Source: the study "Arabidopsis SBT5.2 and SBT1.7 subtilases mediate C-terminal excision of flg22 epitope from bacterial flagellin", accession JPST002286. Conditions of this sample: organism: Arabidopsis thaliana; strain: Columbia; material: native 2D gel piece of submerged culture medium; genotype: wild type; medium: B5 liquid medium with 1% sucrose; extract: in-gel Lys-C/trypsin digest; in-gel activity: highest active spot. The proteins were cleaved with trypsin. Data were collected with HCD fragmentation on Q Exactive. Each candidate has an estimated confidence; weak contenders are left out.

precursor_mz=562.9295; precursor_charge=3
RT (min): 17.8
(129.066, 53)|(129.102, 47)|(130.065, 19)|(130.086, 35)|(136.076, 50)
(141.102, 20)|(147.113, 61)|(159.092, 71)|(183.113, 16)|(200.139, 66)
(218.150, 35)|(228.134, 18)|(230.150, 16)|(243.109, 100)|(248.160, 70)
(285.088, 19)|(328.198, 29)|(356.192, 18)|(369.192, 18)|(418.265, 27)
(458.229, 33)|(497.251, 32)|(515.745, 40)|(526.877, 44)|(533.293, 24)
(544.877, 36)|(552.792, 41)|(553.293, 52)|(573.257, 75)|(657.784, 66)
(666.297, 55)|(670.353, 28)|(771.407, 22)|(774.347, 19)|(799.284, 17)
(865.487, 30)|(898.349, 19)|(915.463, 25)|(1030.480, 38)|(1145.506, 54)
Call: GANLWDDGSTHDAVTK - 0.99
Modifications: none
Mass error: +1.3 ppm
Explained intensity: 68%
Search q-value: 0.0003
Order not fixed by the main ion series: G1-A2, G8-S9, A13-V14
What each peak is:
(129.066, 53) <b2>|(129.102, 47) <y1-H2O>|(130.065, 19) <?>|(130.086, 35) <y1-NH3>|(136.076, 50) <?>
(141.102, 20) <?>|(147.113, 61) <y1>|(159.092, 71) <W immonium>|(183.113, 16) <?>|(200.139, 66) <internal NL-CO>
(218.150, 35) <?>|(228.134, 18) <internal NL>|(230.150, 16) <y2-H2O>|(243.109, 100) <b3>|(248.160, 70) <y2>
(285.088, 19) <?>|(328.198, 29) <a4>|(356.192, 18) <b4>|(369.192, 18) <?>|(418.265, 27) <y4>
(458.229, 33) <y9 2+>|(497.251, 32) <?>|(515.745, 40) <y10 2+>|(526.877, 44) <?>|(533.293, 24) <y5>
(544.877, 36) <?>|(552.792, 41) <?>|(553.293, 52) <?>|(573.257, 75) <y11 2+>|(657.784, 66) <y12-NH3 2+>
(666.297, 55) <y12 2+>|(670.353, 28) <y6>|(771.407, 22) <y7>|(774.347, 19) <?>|(799.284, 17) <?>
(865.487, 30) <?>|(898.349, 19) <?>|(915.463, 25) <?>|(1030.480, 38) <y10>|(1145.506, 54) <y11>